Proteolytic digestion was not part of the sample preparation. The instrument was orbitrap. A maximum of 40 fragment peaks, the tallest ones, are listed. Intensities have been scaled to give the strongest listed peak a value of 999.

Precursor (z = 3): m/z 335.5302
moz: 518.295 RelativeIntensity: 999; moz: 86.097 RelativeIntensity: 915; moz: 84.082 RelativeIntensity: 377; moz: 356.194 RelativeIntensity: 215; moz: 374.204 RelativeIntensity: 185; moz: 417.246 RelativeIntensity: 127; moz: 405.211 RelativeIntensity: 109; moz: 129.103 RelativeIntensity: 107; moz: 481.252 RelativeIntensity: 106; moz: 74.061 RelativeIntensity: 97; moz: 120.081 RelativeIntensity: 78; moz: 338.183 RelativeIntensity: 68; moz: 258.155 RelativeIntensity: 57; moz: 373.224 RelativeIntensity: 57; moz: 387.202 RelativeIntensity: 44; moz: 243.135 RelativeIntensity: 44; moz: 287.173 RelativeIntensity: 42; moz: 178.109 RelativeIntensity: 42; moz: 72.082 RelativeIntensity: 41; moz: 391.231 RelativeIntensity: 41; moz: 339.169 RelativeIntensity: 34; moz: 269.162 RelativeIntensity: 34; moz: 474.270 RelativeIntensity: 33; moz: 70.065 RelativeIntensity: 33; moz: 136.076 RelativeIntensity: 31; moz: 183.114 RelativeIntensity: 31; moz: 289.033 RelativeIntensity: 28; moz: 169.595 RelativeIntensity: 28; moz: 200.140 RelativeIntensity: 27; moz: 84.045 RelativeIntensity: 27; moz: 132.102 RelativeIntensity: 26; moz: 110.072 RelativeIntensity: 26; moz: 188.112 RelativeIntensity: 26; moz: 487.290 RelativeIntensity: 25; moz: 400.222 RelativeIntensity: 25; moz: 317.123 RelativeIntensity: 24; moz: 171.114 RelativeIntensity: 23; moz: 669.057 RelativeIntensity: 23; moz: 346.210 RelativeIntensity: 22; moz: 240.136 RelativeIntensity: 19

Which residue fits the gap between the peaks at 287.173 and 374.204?
Difference 87.031, in line with serine (S) (residue mass 87.032).

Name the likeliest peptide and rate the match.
{"KASSITREL": "firm, 99%"}

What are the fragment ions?
74.061 Imm-T; 84.045 Imm-E-H2O; 84.082 Imm-K-NH3; 86.097 Imm-L/I; 132.102 y1; 183.114 b2-NH3; 200.140 b2; 243.135 y2-H2O; 258.155 internal TR; 269.162 b3-H2O; 287.173 b3; 346.210 a4; 356.194 b4-H2O; 374.204 b4; 387.202 internal TRE; 400.222 y3-NH3; 417.246 y3; 487.290 b5; 518.295 y4